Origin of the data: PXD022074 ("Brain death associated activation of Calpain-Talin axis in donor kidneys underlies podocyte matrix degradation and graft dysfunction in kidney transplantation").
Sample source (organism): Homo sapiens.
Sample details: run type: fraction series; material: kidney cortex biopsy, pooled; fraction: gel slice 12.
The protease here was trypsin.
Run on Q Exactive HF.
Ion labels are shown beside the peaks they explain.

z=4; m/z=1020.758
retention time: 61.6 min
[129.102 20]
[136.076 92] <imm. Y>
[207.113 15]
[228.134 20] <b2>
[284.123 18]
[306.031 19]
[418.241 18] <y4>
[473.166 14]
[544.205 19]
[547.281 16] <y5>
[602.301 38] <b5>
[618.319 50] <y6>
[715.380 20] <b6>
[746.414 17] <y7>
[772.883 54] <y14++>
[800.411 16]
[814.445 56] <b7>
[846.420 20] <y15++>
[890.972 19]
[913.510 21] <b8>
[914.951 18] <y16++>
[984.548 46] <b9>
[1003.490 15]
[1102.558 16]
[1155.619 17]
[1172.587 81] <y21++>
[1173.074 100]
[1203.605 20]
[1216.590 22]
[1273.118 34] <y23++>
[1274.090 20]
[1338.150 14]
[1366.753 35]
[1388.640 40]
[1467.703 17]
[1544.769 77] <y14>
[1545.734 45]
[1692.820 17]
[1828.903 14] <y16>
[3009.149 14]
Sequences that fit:
- INMKDLVVAYGTTENSPVTFAHFPEDTVEQKAESVGR, probability 0.90
Mods: none
Molecular formula: C179H279N47O60S
Share of listed intensity explained: 57%
Cleavages seen: 15 of 36
Protein: Medium-chain acyl-CoA ligase ACSF2, mitochondrial (ACSF2, Q96CM8)
Residues: 399-435
Protein's organism: Homo sapiens
Measured neutral mass: 4079.003 Da
Residues whose order the peaks leave open: I1-N2, M3-D5, Y10-E14, N15-S16, P17-A21, P24-Q30, S34-R37